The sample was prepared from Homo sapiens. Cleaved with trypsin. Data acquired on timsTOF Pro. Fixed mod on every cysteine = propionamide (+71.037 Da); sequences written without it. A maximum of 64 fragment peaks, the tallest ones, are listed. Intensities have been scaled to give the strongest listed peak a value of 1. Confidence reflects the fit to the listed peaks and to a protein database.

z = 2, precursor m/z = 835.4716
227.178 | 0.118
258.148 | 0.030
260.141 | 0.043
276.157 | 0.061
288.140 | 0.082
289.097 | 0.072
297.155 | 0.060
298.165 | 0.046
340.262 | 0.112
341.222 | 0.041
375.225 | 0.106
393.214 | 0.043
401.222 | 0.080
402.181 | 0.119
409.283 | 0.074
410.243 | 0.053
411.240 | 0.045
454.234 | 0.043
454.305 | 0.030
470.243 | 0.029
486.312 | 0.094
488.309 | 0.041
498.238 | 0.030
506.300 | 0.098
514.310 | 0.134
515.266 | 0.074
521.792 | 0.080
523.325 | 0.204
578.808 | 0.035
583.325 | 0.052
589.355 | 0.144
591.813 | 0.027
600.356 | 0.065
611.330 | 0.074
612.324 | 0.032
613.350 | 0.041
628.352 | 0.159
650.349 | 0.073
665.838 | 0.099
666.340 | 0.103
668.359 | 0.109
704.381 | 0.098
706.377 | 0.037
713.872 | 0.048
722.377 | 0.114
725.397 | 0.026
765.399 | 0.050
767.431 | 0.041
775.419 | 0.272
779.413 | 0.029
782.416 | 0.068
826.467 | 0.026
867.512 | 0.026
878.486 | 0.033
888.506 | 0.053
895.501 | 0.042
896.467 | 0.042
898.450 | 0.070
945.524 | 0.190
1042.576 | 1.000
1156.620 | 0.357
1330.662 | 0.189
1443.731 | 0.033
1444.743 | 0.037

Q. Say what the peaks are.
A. {"b2": 227.18, "y2-H2O": 258.15, "y2": 276.16, "internal CN": 289.10, "b3": 340.26, "y3": 375.23, "internal LLC": 401.22, "internal LCN": 402.18, "a4": 486.31, "y4": 488.31, "b4": 514.31, "internal LLCN": 515.27, "y10²⁺": 521.79, "y11²⁺": 578.81, "y5": 589.36, "a5": 600.36, "b5-NH3": 611.33, "b5": 628.35, "y12²⁺": 665.84, "y12²⁺ iso1": 666.34, "y6": 704.38, "y13-NH3²⁺": 713.87, "y13²⁺": 722.38, "b6": 725.40, "b7-NH3": 765.40, "y7": 775.42, "b7": 782.42, "precursor-H2O²⁺": 826.47, "a8": 867.51, "b8-NH3": 878.49, "y8": 888.51, "b8": 895.50, "y9": 945.52, "y10": 1042.58, "y11": 1156.62, "y12": 1330.66, "y13": 1443.73, "y13 iso1": 1444.74}

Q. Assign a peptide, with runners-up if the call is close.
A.
- LLLCNPGLADTIVEK	0.99

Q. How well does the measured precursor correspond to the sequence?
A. Taking 835.4633 as the calculated m/z, the error equals +9.9 ppm.